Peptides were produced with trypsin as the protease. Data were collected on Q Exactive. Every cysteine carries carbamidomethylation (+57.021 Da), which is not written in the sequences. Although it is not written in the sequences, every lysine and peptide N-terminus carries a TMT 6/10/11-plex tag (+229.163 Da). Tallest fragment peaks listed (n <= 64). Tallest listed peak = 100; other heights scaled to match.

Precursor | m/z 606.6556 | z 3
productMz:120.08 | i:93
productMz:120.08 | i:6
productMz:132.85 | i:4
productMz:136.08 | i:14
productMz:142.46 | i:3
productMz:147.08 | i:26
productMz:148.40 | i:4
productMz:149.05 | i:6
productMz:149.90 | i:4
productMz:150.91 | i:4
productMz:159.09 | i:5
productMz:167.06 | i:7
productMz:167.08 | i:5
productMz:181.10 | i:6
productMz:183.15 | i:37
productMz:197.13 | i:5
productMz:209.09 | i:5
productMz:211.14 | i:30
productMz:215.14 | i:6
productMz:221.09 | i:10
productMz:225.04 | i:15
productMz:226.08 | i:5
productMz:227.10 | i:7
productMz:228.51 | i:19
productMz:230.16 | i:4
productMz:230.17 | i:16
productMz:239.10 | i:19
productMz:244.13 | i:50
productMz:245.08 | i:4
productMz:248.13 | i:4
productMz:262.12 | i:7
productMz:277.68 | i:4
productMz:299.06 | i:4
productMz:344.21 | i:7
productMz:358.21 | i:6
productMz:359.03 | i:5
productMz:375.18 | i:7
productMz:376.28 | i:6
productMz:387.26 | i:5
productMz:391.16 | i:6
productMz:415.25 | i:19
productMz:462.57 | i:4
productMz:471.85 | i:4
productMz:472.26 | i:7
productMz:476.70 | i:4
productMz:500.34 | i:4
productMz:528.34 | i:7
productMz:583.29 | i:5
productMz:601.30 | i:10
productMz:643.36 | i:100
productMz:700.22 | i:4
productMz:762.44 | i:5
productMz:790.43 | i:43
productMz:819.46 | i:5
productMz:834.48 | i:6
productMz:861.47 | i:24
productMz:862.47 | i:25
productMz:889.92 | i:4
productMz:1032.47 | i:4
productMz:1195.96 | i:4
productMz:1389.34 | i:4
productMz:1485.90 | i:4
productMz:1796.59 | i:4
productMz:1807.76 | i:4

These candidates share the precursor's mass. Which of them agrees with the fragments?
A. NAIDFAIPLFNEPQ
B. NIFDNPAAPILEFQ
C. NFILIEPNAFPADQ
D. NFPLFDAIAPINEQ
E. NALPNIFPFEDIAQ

Answer A: NAIDFAIPLFNEPQ.

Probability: 0.99
Fragment annotation: {"643.36": "b4", "120.08": "imm F", "244.13": "y2", "790.43": "b5", "183.15": "int(IP-CO)", "211.14": "int(IP)", "147.08": "y1", "862.47": "b6 isotope", "861.47": "b6", "415.25": "b2", "230.17": "cleaved tag", "601.30": "int(PLFNE)", "227.10": "y2-NH3", "472.26": "int(PLFN)", "344.21": "b1", "262.12": "int(FN)", "528.34": "b3", "358.21": "int(PLF)", "391.16": "int(FNE)", "387.26": "a2", "762.44": "a5", "500.34": "a3"}